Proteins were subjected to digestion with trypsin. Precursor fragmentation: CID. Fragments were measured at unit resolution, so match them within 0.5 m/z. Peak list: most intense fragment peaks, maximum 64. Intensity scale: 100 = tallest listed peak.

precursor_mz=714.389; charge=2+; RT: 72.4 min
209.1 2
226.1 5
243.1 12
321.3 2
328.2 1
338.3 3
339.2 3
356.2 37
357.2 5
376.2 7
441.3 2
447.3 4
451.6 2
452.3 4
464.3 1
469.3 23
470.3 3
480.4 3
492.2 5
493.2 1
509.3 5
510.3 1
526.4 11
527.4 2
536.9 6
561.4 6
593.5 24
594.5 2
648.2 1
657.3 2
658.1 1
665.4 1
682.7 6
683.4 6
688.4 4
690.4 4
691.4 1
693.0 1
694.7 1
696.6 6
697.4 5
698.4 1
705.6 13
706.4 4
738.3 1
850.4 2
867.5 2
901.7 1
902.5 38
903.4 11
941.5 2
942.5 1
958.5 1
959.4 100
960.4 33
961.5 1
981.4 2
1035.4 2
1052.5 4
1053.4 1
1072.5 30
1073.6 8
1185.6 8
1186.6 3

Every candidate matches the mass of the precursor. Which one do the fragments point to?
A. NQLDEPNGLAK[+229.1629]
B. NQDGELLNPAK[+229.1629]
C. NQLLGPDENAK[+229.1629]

C, that is, NQLLGPDENAK[+229.1629]. Matching b and y ions: 12 for A, 9 for B and 21 for C.

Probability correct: 0.99
Interpreted peaks:
y1	376.2
y2	447.3
y3	561.4
y4	690.4
y6	902.5
y7	959.4
y7²⁺	480.4
y8	1072.5
y8²⁺	536.9
y9	1185.6
y9²⁺	593.5
b2	243.1
b3	356.2
b4	469.3
b5	526.4
b8	867.5
b10	1052.5
b2-NH3	226.1
b3-H2O	338.3
b3-NH3	339.2
b4-NH3	452.3
b5-NH3	509.3
b10-NH3	1035.4
a4	441.3
precursor-H2O²⁺	705.6
b3 13C	357.2
b4 13C	470.3
b5-NH3 13C	510.3
b5 13C	527.4
y4 13C	691.4
y6 13C	903.4
y7 13C	960.4
b10 13C	1053.4
y8 13C	1073.6
y9 13C	1186.6